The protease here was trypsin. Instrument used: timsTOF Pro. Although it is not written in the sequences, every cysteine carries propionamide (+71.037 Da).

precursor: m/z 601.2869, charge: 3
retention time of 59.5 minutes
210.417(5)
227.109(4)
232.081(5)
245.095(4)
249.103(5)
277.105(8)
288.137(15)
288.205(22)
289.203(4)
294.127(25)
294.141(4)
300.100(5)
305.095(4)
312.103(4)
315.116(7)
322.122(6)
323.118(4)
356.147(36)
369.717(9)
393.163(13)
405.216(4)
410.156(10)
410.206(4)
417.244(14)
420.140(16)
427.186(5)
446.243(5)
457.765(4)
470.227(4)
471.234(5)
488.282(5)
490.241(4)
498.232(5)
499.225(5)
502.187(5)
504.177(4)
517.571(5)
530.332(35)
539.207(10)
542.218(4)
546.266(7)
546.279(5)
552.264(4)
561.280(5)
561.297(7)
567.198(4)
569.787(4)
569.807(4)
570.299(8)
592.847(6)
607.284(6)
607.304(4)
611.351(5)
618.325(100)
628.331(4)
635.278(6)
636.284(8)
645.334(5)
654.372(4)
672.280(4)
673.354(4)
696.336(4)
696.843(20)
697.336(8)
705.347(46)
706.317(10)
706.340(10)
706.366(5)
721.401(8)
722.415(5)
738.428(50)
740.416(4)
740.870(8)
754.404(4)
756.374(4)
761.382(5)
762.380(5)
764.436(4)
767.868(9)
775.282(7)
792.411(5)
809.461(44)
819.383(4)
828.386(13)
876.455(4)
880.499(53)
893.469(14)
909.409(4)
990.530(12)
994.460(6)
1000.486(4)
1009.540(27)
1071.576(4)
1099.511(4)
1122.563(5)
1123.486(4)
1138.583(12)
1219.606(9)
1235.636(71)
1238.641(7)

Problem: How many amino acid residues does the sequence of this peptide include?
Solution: Residue count: 15.

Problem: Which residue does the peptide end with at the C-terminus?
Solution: R, that is, arginine.

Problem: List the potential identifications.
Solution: FCACPEEAAHALELR (very high)

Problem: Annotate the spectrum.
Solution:
- 618.325: y11 2+
- 1235.636: y11
- 880.499: y8
- 738.428: y6
- 705.347: y12 2+
- 809.461: y7
- 356.147: internal PEE
- 530.332: y4
- 1009.540: y9
- 294.127: a2
- 288.205: y2
- 696.843: y12-NH3 2+
- 420.140: internal CAC
- 417.244: y3
- 393.163: b3
- 1138.583: y10
- 539.207: a4
- 369.717: y6 2+
- 721.401: y6-NH3
- 740.870: y13 2+
- 775.282: b6-H2O
- 635.278: internal PEEAAH
- 322.122: b2
- 561.280: y10-NH3 2+
- 567.198: b4
- 696.336: y12-H2O 2+
- 552.264: y14 3+
- 819.383: y14-NH3 2+
- 569.787: y10 2+